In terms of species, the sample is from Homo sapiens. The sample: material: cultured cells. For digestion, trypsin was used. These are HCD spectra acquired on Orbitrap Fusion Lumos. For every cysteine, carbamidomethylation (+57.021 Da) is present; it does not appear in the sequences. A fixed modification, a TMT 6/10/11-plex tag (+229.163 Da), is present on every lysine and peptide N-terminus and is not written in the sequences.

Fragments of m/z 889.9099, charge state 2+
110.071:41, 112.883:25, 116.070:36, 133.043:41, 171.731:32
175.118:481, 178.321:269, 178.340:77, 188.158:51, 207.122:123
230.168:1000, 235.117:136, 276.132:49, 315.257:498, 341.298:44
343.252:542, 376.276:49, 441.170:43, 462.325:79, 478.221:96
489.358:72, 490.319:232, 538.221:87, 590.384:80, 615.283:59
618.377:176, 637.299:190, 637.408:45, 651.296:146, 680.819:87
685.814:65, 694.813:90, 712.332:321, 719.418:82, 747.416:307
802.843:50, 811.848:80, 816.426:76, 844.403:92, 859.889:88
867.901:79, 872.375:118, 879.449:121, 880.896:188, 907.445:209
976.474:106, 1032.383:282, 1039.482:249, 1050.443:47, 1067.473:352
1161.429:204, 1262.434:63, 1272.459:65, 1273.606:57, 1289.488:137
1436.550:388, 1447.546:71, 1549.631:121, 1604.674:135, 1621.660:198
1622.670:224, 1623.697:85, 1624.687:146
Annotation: 110.071: imm. H, 133.043: imm. C(cam), 175.118: y1, 207.122: internal PH-CO, 230.168: cleaved tag, 235.117: internal PH, 276.132: internal FQ, 315.257: a1, 343.252: b1, 441.170: internal HSTD, 462.325: a2, 478.221: y4, 490.319: b2, 538.221: internal PHSTD, 590.384: a3, 615.283: y5, 618.377: b3, 651.296: b8²⁺, 685.814: b9-H2O²⁺, 694.813: b9²⁺, 712.332: y6, 719.418: a4, 747.416: b4, 802.843: b11²⁺, 879.449: a5, 880.896: precursor-H2O²⁺, 907.445: b5, 1032.383: y8, 1039.482: a6, 1050.443: b6-NH3, 1067.473: b6, 1161.429: y9, 1272.459: y10-NH3, 1289.488: y10, 1436.550: y11, 1604.674: b11
ID: LFQECCPHSTDR
ID confidence: very high, 99%
Not ruled out: nothing close
Modified residues: only the fixed ones
Elemental formula: C71[13C]4H116N21[15N]O24S2
Explained intensity: 74%
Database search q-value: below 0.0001
Species: Homo sapiens
Order taken from the database: T10-D11